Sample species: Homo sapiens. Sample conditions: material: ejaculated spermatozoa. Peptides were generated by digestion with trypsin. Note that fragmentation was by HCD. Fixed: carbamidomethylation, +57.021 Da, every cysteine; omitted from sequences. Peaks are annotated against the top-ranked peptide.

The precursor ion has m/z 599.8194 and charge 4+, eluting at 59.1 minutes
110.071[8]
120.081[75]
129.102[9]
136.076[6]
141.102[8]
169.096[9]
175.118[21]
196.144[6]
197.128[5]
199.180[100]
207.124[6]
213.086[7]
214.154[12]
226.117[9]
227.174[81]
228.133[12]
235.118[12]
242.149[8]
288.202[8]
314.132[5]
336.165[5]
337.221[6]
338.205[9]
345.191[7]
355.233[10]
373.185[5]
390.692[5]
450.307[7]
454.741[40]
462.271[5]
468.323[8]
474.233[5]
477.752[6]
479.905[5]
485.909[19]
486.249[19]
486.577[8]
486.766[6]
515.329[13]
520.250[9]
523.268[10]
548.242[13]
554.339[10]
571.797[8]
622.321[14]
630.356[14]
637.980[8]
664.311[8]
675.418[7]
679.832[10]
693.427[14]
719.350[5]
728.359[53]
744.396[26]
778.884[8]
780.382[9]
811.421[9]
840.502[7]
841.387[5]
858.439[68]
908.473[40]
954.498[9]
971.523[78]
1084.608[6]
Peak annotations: y5 (554.339) | y7 (811.421) | y8 (908.473) | y8²⁺ (454.741) | y9²⁺ (523.268) | y10²⁺ (571.797) | y11²⁺ (622.321) | y12²⁺ (679.832) | y13²⁺ (728.359) | y13³⁺ (485.909) | y14²⁺ (778.884) | b2 (242.149) | b3 (355.233) | b7 (693.427) | b8 (840.502) | y1-H2O (129.102) | y13-H2O²⁺ (719.350) | b3-H2O (337.221) | b3-NH3 (338.205) | b4-H2O (450.307) | b7-H2O (675.418) | a2 (214.154) | int PAG (226.117) | int TPD (314.132) | int TPH (336.165) | int PAGF (373.185) | int PAGFT (474.233) | int PDTPH (548.242) | immonium H (110.071) | immonium F (120.081)
Sequence: QILLPAGFTPDTPHPPCPPGRK
How sure: very strong
Close rivals: -
PTMs: only the fixed ones
Elemental formula: C109H170N30O29S
Theoretical neutral mass: 2395.2471 Da
Precursor error: +0.6 ppm
Bond coverage: 12 of 21
Protein match: Ciliary microtubule inner protein 2A (CIMIP2A, Q6J272)
Precursor neutral mass: 2395.248 Da